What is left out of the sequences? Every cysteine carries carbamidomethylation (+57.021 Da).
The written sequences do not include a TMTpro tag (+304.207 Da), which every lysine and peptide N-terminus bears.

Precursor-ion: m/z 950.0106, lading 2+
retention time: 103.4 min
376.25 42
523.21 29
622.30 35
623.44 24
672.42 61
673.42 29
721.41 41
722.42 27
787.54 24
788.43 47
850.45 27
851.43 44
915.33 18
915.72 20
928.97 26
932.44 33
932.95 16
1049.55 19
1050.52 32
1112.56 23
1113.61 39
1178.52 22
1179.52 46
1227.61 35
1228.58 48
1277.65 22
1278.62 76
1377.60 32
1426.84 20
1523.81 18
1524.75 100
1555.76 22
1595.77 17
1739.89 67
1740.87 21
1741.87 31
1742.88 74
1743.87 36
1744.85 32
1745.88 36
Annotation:
b1	376.25
b2	523.21
b3	622.30
y6	672.42
y6 iso1	673.42
b4	721.41
y7	787.54
b5	850.45
y9	1049.55
b7	1112.56
y10	1178.52
b8	1227.61
y11	1277.65
y13	1523.81
Match: AFVVEFDDVVEAVR 0.99
Modifications: only the fixed ones
Elemental formula: C81[13C]7H136N18[15N]2O26
Calculated monoisotopic mass: 1898.0110 Da
Error: -2.3 ppm
Bonds covered: 7 of 13
Source protein: Uncharacterized protein (KY5_5068c, A0A291QEZ5)
Measured neutral mass: 1898.007 Da

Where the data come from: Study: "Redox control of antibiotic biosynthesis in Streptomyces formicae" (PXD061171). Sample: Streptomyces formicae. Recorded for this sample: material: whole-cell biomass; medium: SFM agar; time: 5 days growth. Proteolysis was carried out with trypsin. Tandem mass spectra were obtained on Orbitrap Eclipse by means of CID fragmentation. The fragment scans are low resolution (about ±0.5 m/z).